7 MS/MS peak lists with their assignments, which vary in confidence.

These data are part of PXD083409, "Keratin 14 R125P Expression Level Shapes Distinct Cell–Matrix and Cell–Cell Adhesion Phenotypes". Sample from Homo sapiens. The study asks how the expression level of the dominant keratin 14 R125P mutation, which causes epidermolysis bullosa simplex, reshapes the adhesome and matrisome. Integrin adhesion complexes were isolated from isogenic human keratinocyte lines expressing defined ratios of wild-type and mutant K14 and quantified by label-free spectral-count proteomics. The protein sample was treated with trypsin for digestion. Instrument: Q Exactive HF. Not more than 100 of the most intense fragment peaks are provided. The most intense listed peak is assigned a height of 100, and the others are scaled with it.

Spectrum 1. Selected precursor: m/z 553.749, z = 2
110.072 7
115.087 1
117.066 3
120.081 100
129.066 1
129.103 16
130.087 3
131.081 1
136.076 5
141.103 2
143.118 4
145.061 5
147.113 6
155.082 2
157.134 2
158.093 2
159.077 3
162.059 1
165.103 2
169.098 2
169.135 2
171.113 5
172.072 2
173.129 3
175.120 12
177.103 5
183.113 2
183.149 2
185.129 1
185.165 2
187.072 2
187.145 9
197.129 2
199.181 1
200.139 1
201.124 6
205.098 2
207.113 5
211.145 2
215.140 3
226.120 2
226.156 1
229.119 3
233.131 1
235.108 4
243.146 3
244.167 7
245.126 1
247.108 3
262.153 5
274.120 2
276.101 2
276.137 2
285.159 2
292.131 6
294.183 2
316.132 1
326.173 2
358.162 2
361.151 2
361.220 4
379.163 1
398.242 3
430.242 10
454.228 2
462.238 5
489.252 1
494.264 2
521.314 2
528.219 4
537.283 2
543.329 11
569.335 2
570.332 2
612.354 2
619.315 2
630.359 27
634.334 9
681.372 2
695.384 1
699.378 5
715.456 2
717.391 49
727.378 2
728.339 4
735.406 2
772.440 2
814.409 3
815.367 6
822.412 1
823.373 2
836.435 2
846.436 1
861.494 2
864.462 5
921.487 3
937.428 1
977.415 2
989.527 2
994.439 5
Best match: SGFSSIS[Phospho]VSR, confident
Modifications: phosphorylation on S7
Precursor neutral mass: 1105.483 Da
Fragment matches: 117.066 = a2, 120.081 = immonium F, 145.061 = b2, 158.093 = y1-NH3, 173.129 = internal-SI-CO, 175.120 = y1, 177.103 = internal-GF-CO, 183.113 = internal-SI-H2O, 201.124 = internal-SI, 205.098 = internal-GF, 207.113 = internal-FS-CO, 235.108 = internal-FS, 245.126 = y2-NH3, 262.153 = y2, 274.120 = b3-H2O, 292.131 = b3, 361.151 = b4-H2O, 361.220 = y3, 379.163 = b4, 430.242 = y4-H3PO4, 528.219 = y4, 543.329 = y5-H3PO4, 630.359 = y6-H3PO4, 717.391 = y7-H3PO4, 728.339 = y6, 815.367 = y7, 864.462 = y8-H3PO4, 921.487 = y9-H3PO4

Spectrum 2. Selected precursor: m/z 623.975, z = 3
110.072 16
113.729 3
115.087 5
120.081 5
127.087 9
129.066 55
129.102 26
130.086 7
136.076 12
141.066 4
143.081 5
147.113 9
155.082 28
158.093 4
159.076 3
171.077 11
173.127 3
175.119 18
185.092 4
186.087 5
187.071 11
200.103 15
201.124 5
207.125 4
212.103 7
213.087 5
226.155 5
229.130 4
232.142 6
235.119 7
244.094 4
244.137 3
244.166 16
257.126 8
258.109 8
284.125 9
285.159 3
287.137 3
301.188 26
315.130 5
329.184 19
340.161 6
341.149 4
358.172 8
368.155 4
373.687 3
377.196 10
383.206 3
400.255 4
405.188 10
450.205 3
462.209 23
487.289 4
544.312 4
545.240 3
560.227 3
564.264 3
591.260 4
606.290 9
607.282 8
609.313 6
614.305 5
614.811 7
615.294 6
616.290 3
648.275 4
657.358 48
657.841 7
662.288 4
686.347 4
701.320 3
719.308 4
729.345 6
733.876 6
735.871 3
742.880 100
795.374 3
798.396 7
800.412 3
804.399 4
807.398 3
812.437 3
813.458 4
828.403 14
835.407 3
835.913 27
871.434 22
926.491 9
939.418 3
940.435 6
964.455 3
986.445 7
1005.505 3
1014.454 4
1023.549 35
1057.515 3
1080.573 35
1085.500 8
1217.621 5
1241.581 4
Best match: GAAGEP[Oxidation]GPHGPP[Oxidation]GVP[Oxidation]GSVGPK, fairly confident
Modifications: oxidation on P6, oxidation on P12 and oxidation on P15
Taxon: Homo sapiens
Precursor neutral mass: 1868.903 Da
Fragment matches: 110.072 = immonium H, 115.087 = internal-AA-CO, 127.087 = internal-GP-CO, 129.066 = b2, 129.102 = y1-H2O, 130.086 = y1-NH3, 143.081 = internal-AA, 147.113 = y1, 155.082 = internal-GP, 159.076 = internal-GE-CO, 171.077 = internal-P[Oxidation]G, 187.071 = internal-GE, 200.103 = b3, 207.125 = internal-PH-CO, 226.155 = y2-H2O, 229.130 = a4, 235.119 = internal-PH, 244.166 = y2, 257.126 = b4, 258.109 = internal-AGE, 301.188 = y3, 329.184 = y7(2+), 368.155 = b5-H2O, 400.255 = y4, 405.188 = internal-P[Oxidation]GPH, 462.209 = internal-P[Oxidation]GPHG, 487.289 = y5, 544.312 = y6, 607.282 = b14(2+), 609.313 = y13(2+), 657.358 = y7, 657.841 = y14(2+), 686.347 = y15(2+), 733.876 = y16-H2O(2+), 742.880 = y16(2+), 798.396 = y17-H2O(2+), 807.398 = y17(2+), 813.458 = y9, 835.913 = y18(2+), 871.434 = y19(2+), 926.491 = y10, 1023.549 = y11, 1080.573 = y12, 1217.621 = y13

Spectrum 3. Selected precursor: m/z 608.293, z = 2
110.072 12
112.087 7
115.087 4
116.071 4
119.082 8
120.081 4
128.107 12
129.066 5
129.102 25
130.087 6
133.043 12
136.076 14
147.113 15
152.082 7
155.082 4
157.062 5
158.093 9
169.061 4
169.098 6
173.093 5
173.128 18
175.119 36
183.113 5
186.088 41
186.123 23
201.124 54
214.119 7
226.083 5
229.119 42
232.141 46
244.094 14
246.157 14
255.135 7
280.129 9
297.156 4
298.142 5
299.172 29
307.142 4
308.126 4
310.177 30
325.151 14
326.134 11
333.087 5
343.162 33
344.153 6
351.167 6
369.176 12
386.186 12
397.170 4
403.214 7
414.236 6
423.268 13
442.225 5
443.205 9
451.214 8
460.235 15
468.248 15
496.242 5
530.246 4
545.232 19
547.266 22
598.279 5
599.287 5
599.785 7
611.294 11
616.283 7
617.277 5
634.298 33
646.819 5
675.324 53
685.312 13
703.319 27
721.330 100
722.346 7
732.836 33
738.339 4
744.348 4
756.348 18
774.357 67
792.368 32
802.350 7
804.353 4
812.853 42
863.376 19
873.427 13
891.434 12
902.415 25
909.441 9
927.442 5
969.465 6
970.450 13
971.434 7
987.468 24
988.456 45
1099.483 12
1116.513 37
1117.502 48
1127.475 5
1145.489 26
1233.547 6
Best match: VENVAS[Dehydrated]SSGPMR, leaning; VENVASS[Dehydrated]SGPMR, doubtful
Too few site-determining ions to place the modification firmly.
Taxon: Homo sapiens
Precursor neutral mass: 1214.571 Da
Fragment matches for the leading candidate: 112.087 = immonium R-NH3, 158.093 = y1-NH3, 175.119 = y1, 201.124 = a2, 226.083 = internal-S[Dehydrated]SS-H2O, 229.119 = b2, 244.094 = internal-S[Dehydrated]SS, 325.151 = b3-H2O, 326.134 = b3-NH3, 343.162 = b3, 386.186 = y3-NH3, 403.214 = y3, 414.236 = a4, 442.225 = b4, 443.205 = y4-NH3, 460.235 = y4, 496.242 = b5-NH3, 547.266 = y5, 599.287 = p-H2O(2+), 599.785 = p-NH3(2+), 616.283 = y6-H2O, 617.277 = y6-NH3, 634.298 = y6, 685.312 = y7-H2O, 703.319 = y7, 738.339 = b8-H2O, 756.348 = b8, 774.357 = y8, 873.427 = y9, 969.465 = y10-H2O, 970.450 = y10-NH3, 987.468 = y10, 1099.483 = y11-NH3, 1116.513 = y11

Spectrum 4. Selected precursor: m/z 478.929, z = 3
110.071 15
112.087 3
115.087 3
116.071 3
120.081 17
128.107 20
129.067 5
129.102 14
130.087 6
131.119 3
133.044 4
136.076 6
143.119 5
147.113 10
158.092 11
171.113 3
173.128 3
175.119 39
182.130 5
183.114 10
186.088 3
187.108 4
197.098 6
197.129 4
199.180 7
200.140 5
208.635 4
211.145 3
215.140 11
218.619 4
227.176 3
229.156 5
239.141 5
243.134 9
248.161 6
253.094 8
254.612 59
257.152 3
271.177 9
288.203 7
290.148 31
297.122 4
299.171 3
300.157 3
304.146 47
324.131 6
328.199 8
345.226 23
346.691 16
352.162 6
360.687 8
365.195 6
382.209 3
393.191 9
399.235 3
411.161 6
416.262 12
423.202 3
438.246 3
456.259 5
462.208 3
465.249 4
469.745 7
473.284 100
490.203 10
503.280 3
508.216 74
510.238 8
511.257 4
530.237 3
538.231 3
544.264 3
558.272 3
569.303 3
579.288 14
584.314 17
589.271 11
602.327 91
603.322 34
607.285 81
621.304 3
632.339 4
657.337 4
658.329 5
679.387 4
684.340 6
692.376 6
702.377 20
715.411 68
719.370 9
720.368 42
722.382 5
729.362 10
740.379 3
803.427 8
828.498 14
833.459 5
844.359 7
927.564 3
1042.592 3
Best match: PSAHDVILEGAGLR, confident
Modifications: none
Taxon: Homo sapiens
Precursor neutral mass: 1433.765 Da
Fragment matches: 110.071 = immonium H, 112.087 = immonium R-NH3, 129.067 = internal-GA, 143.119 = internal-GL-CO, 158.092 = y1-NH3, 171.113 = internal-GL, 175.119 = y1, 186.088 = internal-GAG, 197.098 = b4(2+), 199.180 = internal-IL-CO, 208.635 = y4(2+), 215.140 = internal-LE-CO, 227.176 = internal-IL, 243.134 = internal-LE, 253.094 = internal-HD, 254.612 = b5(2+), 271.177 = y2-NH3, 288.203 = y2, 299.171 = internal-GAGL, 300.157 = internal-LEG, 304.146 = b6(2+), 324.131 = internal-AHD, 328.199 = y3-NH3, 345.226 = y3, 352.162 = internal-HDV, 360.687 = b7(2+), 365.195 = a4, 393.191 = b4, 399.235 = y4-NH3, 411.161 = internal-SAHD, 416.262 = y4, 423.202 = internal-AHDV, 456.259 = y5-NH3, 465.249 = internal-HDVI, 473.284 = y5, 490.203 = b5-H2O, 508.216 = b5, 579.288 = a6, 584.314 = y6-H2O, 589.271 = b6-H2O, 602.327 = y6, 607.285 = b6, 692.376 = a7, 715.411 = y7, 720.368 = b7, 828.498 = y8, 833.459 = b8, 927.564 = y9, 1042.592 = y10

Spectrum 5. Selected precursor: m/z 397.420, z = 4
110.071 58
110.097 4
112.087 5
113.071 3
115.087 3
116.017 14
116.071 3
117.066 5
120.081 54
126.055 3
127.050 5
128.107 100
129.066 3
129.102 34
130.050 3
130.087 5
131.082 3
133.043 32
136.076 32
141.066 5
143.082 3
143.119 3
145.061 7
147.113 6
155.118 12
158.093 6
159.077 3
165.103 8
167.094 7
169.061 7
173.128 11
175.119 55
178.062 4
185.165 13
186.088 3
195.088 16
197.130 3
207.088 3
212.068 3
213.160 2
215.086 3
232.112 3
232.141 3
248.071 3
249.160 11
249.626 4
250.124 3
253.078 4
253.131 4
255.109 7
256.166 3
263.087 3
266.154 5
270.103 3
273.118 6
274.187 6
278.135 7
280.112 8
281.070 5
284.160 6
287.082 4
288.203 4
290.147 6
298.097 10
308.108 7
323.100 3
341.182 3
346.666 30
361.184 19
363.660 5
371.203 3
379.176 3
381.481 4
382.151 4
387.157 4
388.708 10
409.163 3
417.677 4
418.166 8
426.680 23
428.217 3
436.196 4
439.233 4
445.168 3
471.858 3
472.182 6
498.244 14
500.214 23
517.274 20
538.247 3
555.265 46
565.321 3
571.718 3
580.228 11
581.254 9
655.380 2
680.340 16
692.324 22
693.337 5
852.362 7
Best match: [Acetyl]-LQGSC[Carbamidomethyl]FC[Carbamidomethyl]HGHADR, fairly confident
Modifications: acetylation on the N-terminus, carbamidomethylation on C5 and carbamidomethylation on C7
Taxon: Homo sapiens
Precursor neutral mass: 1585.651 Da
Fragment matches: 110.071 = immonium H, 112.087 = immonium R-NH3, 117.066 = internal-GS-CO, 120.081 = immonium F, 127.050 = internal-GS-H2O, 128.107 = a1, 133.043 = immonium C(cam), 145.061 = internal-GS, 158.093 = y1-NH3, 167.094 = internal-HG-CO, 175.119 = y1, 186.088 = internal-QG, 195.088 = internal-HG, 248.071 = internal-SC[Carbamidomethyl], 249.626 = y4(2+), 256.166 = a2, 266.154 = b2-H2O, 270.103 = internal-C[Carbamidomethyl]H-CO, 273.118 = y2-NH3, 278.135 = y5(2+), 280.112 = internal-C[Carbamidomethyl]F-CO, 284.160 = b2, 290.147 = y2, 298.097 = internal-C[Carbamidomethyl]H, 308.108 = internal-C[Carbamidomethyl]F, 341.182 = b3, 346.666 = y6(2+), 361.184 = y3, 387.157 = y9(3+), 417.677 = y7-H2O(2+), 418.166 = y7-NH3(2+), 426.680 = y7(2+), 428.217 = b4, 445.168 = internal-FC[Carbamidomethyl]H, 498.244 = y4, 500.214 = y8(2+), 555.265 = y5, 571.718 = y9-NH3(2+), 580.228 = y9(2+), 692.324 = y6, 852.362 = y7

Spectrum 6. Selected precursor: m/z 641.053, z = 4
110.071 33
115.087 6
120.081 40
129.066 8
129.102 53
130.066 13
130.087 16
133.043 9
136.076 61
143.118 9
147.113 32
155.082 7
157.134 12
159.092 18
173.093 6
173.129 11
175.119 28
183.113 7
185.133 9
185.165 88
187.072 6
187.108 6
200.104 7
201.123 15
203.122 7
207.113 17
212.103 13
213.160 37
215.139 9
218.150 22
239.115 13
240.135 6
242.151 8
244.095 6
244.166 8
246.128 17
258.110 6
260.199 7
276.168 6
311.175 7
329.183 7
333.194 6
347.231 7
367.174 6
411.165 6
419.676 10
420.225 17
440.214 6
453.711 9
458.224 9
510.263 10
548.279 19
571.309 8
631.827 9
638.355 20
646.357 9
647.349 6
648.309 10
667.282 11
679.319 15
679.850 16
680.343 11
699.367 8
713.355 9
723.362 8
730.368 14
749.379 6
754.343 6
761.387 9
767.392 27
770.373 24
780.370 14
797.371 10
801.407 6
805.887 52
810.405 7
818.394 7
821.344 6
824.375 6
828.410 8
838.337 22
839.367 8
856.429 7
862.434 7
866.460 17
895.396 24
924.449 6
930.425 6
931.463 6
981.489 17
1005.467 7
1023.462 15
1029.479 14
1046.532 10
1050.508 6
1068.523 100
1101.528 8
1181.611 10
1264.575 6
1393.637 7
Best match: THQGENNGLANSIRDSLN[Deamidated]EYEAK, leaning; THQGENNGLAN[Deamidated]SIRDSLNEYEAK, doubtful
Too few site-determining ions to place the modification firmly.
Precursor neutral mass: 2560.183 Da
Fragment matches for the leading candidate: 110.071 = immonium H, 129.102 = y1-H2O, 130.087 = y1-NH3, 136.076 = immonium Y, 147.113 = y1, 201.123 = y2-NH3, 218.150 = y2, 239.115 = b2, 242.151 = internal-GLA, 329.183 = y3-H2O, 367.174 = b3, 411.165 = b8-NH3(2+), 419.676 = b8(2+), 510.263 = y4, 667.282 = b6, 713.355 = y12(2+), 770.373 = y13(2+), 797.371 = y14-NH3(2+), 805.887 = y14(2+), 838.337 = b8, 862.434 = y15(2+)

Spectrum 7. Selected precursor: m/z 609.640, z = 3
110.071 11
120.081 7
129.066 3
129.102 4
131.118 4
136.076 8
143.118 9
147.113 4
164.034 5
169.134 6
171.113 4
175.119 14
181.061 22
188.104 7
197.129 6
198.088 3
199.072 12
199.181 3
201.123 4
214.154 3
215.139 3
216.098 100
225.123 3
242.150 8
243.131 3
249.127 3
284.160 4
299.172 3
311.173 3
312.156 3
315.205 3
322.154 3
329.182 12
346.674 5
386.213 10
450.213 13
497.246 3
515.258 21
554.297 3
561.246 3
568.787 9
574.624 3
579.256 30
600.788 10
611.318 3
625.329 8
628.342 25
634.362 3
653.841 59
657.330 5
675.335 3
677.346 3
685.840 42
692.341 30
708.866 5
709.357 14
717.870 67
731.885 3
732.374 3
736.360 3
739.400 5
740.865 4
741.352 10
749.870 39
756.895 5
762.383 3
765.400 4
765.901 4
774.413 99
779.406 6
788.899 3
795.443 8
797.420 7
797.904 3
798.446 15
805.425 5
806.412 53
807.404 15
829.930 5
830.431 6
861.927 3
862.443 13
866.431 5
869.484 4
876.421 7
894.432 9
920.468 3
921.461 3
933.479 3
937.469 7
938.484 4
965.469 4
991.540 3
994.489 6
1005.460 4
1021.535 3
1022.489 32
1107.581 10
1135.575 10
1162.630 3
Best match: no confident match
Precursor neutral mass: 1825.898 Da